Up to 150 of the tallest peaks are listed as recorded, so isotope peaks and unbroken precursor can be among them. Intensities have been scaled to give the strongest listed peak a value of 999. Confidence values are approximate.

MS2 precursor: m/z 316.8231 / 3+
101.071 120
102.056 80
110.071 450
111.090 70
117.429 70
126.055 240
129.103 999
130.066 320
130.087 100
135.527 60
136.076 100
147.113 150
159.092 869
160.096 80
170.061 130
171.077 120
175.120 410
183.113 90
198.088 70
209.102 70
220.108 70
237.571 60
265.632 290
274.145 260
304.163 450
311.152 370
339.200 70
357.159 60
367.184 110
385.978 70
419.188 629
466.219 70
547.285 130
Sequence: QSWKDER
Match probability: 99%
Formula: C40H61N13O14
Precursor mass error: +1.4 ppm
Bond coverage: 5 of 6
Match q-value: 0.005
Observed mass: 947.447 Da
Stretches of unproven order: Q1-S2
Fragment assignments:
* 159.092 = imm(W)
* 419.188 = y3
* 304.163 = y2
* 175.120 = y1
* 311.152 = p-17(3+)
* 265.632 = y4-17(2+)
* 274.145 = y4(2+)
* 547.285 = y4
* 101.071 = a1
* 367.184 = y5(2+)
* 102.056 = imm(E)
* 160.096 = imm(W)+i
* 198.088 = b2-18

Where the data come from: The sample was taken from Mus musculus. Conditions of this sample: material: brain. Digest: trypsin. Tandem mass spectra were obtained on Q Exactive.